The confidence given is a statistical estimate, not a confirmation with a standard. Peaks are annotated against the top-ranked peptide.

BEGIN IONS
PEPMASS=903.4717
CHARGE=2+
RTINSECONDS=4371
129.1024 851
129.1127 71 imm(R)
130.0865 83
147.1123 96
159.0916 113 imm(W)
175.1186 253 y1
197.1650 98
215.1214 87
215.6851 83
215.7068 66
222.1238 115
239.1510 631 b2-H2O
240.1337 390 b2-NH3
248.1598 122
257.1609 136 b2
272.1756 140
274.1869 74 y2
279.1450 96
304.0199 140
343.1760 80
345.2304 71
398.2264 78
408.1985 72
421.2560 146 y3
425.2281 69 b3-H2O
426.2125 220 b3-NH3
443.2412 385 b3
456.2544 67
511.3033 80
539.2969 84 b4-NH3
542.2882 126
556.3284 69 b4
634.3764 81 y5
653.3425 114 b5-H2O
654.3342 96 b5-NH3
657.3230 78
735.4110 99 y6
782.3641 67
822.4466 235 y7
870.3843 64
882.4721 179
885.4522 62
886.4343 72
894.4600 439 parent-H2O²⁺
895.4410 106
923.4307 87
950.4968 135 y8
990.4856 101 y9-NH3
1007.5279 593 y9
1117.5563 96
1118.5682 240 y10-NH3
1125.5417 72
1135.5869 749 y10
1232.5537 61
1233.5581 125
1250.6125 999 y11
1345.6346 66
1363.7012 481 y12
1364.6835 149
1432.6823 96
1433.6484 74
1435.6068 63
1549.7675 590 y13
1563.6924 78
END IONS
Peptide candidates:
  QKWIDQGQSTNVFVR (firm)
Modifications: none
Precursor error: +3.8 ppm
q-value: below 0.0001
Observed mass: 1804.929 Da
Order not shown by the fragments: Q1-K2, N11-V12

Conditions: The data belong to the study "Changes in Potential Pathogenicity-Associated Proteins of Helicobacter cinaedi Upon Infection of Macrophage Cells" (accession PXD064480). Source species: Helicobacter cinaedi CCUG 18818 = ATCC BAA-847. Experimental condition: strain: ATCC BAA-847. Cleaved with trypsin. Measured on Q Exactive HF.